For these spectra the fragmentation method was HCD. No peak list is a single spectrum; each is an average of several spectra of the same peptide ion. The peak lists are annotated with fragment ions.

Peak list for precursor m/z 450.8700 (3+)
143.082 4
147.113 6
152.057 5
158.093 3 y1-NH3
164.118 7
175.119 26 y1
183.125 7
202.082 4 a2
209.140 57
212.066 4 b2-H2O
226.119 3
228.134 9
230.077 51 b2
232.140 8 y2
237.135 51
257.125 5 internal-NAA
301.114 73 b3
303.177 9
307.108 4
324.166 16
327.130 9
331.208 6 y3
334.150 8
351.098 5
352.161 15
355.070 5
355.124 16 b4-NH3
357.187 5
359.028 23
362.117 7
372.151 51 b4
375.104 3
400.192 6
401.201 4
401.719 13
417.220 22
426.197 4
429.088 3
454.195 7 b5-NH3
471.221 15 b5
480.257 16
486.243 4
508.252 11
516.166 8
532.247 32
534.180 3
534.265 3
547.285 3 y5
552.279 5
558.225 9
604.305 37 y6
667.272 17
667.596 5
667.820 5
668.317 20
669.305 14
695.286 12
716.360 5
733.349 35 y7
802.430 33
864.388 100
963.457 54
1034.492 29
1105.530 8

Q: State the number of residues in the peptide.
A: The peptide is 13 residues long.

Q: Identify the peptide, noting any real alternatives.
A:
1. DNAAVM[Oxidation]EGSEVGR - 0.99

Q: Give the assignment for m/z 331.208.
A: The peak at m/z 331.208 is y3: the last 3 residues (VGR), charge 1+.

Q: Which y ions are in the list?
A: y1, y2, y3, y5, y6 and y7.

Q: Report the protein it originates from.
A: Phosphoribosylformylglycinamidine synthase (purL, P15254), residues 258 to 270.

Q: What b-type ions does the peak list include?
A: b2, b3, b4 and b5.